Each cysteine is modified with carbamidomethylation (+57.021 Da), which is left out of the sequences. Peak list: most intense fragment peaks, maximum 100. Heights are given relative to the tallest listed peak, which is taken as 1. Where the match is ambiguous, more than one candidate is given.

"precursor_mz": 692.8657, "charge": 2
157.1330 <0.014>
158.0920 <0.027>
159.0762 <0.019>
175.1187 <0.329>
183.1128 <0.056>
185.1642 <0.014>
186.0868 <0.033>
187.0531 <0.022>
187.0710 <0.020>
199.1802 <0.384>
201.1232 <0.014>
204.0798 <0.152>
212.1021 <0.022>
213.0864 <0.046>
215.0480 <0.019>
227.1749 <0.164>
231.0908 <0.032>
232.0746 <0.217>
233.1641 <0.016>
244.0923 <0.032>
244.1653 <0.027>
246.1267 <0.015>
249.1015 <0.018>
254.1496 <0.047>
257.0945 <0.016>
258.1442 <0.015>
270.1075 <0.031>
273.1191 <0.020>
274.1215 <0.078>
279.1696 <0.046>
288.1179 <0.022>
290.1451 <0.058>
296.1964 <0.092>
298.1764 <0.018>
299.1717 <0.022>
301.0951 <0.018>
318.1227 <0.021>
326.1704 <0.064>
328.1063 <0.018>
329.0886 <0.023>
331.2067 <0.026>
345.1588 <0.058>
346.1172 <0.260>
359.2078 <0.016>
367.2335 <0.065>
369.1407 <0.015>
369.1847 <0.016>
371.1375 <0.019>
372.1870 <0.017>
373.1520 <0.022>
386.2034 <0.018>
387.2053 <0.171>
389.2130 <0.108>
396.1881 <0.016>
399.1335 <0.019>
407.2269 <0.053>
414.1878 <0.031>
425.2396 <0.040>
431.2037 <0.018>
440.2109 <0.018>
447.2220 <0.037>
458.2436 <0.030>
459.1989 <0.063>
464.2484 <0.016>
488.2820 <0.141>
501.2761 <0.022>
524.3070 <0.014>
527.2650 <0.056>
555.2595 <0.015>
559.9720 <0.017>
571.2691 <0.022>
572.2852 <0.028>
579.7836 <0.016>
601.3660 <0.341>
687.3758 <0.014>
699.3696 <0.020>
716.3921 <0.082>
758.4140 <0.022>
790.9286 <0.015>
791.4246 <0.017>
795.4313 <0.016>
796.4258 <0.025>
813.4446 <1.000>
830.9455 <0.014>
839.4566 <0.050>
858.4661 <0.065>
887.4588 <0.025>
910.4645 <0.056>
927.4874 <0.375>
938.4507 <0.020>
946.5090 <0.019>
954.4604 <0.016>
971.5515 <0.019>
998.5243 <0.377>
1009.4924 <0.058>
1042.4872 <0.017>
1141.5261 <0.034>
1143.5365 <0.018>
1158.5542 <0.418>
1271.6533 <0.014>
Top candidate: LLCANPDIVVDR [near certain]
Modified residues: only the fixed ones
Monoisotopic mass: 1383.7180 Da
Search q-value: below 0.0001
From protein: HAD-superfamily subfamily IIA hydrolase, TIGR01459 (SPO3151, Q5LNQ2)
Location: 165-176
Observed mass: 1383.717 Da
What each peak is:
  175.1187 y1
  290.1451 y2
  389.2130 y3
  488.2820 y4
  601.3660 y5
  716.3921 y6
  813.4446 y7
  407.2269 y7 2+
  927.4874 y8
  464.2484 y8 2+
  998.5243 y9
  1158.5542 y10
  579.7836 y10 2+
  227.1749 b2
  387.2053 b3
  458.2436 b4
  572.2852 b5
  158.0920 y1-NH3
  273.1191 y2-NH3
  372.1870 y3-NH3
  699.3696 y6-NH3
  795.4313 y7-H2O
  796.4258 y7-NH3
  910.4645 y8-NH3
  1141.5261 y10-NH3
  571.2691 y10-NH3 2+
  555.2595 b5-NH3
  199.1802 a2
  359.2078 a3
  186.0868 int. AN
  204.0798 int. CA-CO
  212.1021 int. NP
  213.0864 int. PD
  232.0746 int. CA
  246.1267 int. LC-CO
  274.1215 int. LC
  326.1704 int. PDI
  345.1588 int. LCA
  346.1172 int. CAN
  425.2396 int. PDIV
  440.2109 int. NPDI
  459.1989 int. LCAN
  524.3070 int. PDIVV

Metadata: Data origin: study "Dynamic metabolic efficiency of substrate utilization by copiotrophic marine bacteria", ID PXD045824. The study's record names Alteromonas macleodii and Ruegeria pomeroyi DSS-3. Recorded for this sample: strain: DSS-3; material: cells; medium: acetate. The digest was prepared with trypsin. These spectra were measured on Orbitrap Fusion.